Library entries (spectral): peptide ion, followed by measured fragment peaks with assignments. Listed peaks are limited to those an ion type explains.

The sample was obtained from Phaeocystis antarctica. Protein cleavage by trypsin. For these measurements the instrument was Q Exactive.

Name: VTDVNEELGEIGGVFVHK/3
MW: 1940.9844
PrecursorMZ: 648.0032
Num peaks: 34
143.1175 11 internal-LG-28
147.1130 28 y1
171.1127 18 internal-LG
173.1284 42 a2
183.1127 14 b2-18
187.0713 22 internal-GE
187.1077 43 internal-DV-28
201.1236 35 b2
214.1187 14 internal-VN
215.1030 25 internal-DV
216.0985 13 internal-NE-28
217.0814 12 internal-TD
226.0831 9 internal-NE-18
228.1339 6 internal-IGG
244.0930 33 internal-NE
266.1610 27 y2-18
284.1718 51 y2
298.1407 25 b3-18
300.1555 12 internal-ELG
316.1511 32 b3
361.1864 7 internal-GGVF
373.1346 31 internal-NEE
383.2396 16 y3
397.2092 15 b4-18
486.2184 6 internal-NEEL
530.3121 21 y4
686.3994 25 y6
743.4212 100 y7
787.3494 12 b7
856.5071 37 y8
985.5408 11 y9
1042.5674 64 y10
1155.6580 24 y11
1284.6873 5 y12
Reliability: 0.99